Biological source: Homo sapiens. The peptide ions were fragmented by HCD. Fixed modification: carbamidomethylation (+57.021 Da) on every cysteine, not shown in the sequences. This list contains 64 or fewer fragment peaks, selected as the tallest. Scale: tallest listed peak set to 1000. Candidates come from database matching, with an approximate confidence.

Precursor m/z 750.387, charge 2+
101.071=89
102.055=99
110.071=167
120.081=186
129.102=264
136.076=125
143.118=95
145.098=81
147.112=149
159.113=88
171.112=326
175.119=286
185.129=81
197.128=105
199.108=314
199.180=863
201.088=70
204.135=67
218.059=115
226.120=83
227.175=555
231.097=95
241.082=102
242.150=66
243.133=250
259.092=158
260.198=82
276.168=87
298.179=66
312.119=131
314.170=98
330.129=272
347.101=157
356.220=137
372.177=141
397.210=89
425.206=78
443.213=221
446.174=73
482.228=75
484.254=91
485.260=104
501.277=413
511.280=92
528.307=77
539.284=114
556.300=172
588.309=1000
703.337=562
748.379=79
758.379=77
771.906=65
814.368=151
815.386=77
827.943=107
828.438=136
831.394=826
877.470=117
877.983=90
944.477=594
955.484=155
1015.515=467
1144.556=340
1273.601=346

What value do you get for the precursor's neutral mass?
1498.759 Da, the result of (m/z minus 1.00728) times 2.

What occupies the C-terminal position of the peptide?
The residue is arginine (R).

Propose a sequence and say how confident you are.
LLEEALQDSPQTR, 99%

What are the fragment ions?
  588.309 y5
  199.180 a2
  831.394 y7
  944.477 y8
  703.337 y6
  227.175 b2
  1015.515 y9
  501.277 y4
  1273.601 y11
  1144.556 y10
  175.119 y1
  330.129 int. EEA
  243.133 int. LE
  443.213 int. LEEA
  556.300 b5
  259.092 int. EE
  814.368 y7-17
  372.177 int. LEE
  356.220 b3
  312.119 int. EEA-18
  485.260 b4
  241.082 int. EE-18
  102.055 immonium E
  314.170 int. EAL
  231.097 int. EE-28
  484.254 y4-17
  101.071 immonium Q
  276.168 y2
  226.120 int. PQ
  185.129 int. AL
  201.088 int. EA
  242.150 int. LQ

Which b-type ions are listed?
b2, b3, b4 and b5.

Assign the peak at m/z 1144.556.
The peak at m/z 1144.556 is assigned to y10, which represents the last 10 residues (EALQDSPQTR), charge 1+.

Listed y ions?
y1, y2, y4, y5, y6, y7, y8, y9, y10 and y11.

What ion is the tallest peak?
The identity of the m/z 588.309 peak is y5: the last 5 residues (SPQTR), charge 1+.